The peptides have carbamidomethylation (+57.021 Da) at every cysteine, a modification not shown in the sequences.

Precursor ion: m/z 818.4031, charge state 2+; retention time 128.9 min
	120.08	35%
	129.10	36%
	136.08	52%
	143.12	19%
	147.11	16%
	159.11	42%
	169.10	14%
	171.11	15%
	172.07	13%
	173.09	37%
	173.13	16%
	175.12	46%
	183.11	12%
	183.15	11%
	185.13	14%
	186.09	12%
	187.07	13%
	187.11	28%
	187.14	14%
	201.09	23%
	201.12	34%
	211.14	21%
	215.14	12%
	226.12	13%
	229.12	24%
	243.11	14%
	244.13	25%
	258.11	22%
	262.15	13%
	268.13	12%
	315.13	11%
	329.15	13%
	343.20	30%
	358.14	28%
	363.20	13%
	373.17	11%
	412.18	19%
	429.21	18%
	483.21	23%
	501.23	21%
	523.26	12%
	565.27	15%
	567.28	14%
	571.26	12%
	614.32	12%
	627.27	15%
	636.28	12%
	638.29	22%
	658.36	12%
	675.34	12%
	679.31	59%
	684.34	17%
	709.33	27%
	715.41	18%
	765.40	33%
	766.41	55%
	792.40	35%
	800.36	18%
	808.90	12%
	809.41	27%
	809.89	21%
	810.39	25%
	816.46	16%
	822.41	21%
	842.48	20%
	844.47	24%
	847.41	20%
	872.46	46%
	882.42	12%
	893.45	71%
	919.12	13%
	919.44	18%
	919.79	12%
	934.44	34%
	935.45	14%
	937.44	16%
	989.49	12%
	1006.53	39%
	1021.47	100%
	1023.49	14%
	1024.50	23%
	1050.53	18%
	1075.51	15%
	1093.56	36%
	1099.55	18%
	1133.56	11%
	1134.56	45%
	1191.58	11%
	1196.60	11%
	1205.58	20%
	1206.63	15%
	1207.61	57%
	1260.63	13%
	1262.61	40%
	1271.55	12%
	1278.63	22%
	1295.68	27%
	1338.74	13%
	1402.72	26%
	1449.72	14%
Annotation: 893.45 (y7) | 679.31 (y5) | 1207.61 (y10) | 175.12 (y1) | 159.11 (a2) | 1006.53 (y8) | 1093.56 (y9) | 792.40 (y6) | 187.11 (b2) | 809.41 (parent-H2O^2+) | 810.39 (parent-NH3^2+ isotope) | 244.13 (b3) | 1278.63 (y11) | 809.89 (parent-NH3^2+) | 412.18 (b5-NH3) | 429.21 (b5) | 565.27 (y4) | 1449.72 (y13) | 169.10 (b2-H2O) | 243.11 (internal GNA) | 262.15 (y2) | 226.12 (b3-H2O) | 1260.63 (y11-H2O) | 363.20 (y3) | 989.49 (y8-NH3)
Best hit: SVGNANSLTINW[Oxidation]TSR
Certainty: very likely
Modified residues: oxidation on W12
Formula: C68H110N22O25
Calculated monoisotopic mass: 1634.8012 Da
Explained intensity: 30%
Cleavages seen: 13 of 14
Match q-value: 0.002
Measured neutral mass: 1634.792 Da
Stretches of unproven order: S1-V2

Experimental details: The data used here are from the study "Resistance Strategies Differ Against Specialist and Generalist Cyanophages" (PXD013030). Sample details: organism: Synechococcus; treatment: cyanophage infection. Proteins were cut into peptides with trypsin. Run on Q Exactive, fragmented with HCD.